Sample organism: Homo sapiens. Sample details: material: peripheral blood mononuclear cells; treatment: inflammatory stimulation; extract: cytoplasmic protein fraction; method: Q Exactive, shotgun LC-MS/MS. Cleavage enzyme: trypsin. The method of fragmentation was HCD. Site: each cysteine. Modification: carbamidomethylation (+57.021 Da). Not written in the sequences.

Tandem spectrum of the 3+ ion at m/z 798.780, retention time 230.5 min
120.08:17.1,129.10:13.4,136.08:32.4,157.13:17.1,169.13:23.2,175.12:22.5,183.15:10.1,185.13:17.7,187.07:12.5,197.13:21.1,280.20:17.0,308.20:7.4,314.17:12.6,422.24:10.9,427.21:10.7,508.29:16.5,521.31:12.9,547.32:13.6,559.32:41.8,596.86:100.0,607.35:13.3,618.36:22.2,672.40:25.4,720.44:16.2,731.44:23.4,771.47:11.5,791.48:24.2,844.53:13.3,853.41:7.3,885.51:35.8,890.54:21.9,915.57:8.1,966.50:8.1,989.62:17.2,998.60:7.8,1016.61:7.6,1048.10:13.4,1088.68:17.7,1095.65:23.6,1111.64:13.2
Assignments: 175.12: y1; 187.07: b2; 547.32: y5; 618.36: y6; 731.44: y7; 844.53: y8; 885.51: y16^2; 915.57: y9; 998.60: y10-H2O; 1016.61: y10; 1048.10: y19^2
Putative peptide: EGLPVEQRNEILTAILASLTAR
Confidence: high
Molecular formula: C104H180N30O34
Monoisotopic mass: 2393.3278 Da
Matched intensity: 24%
Source protein: Alpha-ketoglutarate-dependent dioxygenase FTO (FTO, Q9C0B1)
Position in protein: 424-445
Protein's organism: Homo sapiens
Further peaks fit a co-eluting peptide: ALEILDKISQPVVVVAIVGLYR (3+), giving 185.13: b2; 314.17: b3; 508.29: y4; 607.35: y5; 720.44: y6; 791.48: y7; 890.54: y8; 989.62: y9; 1088.68: y10; 1111.64: b10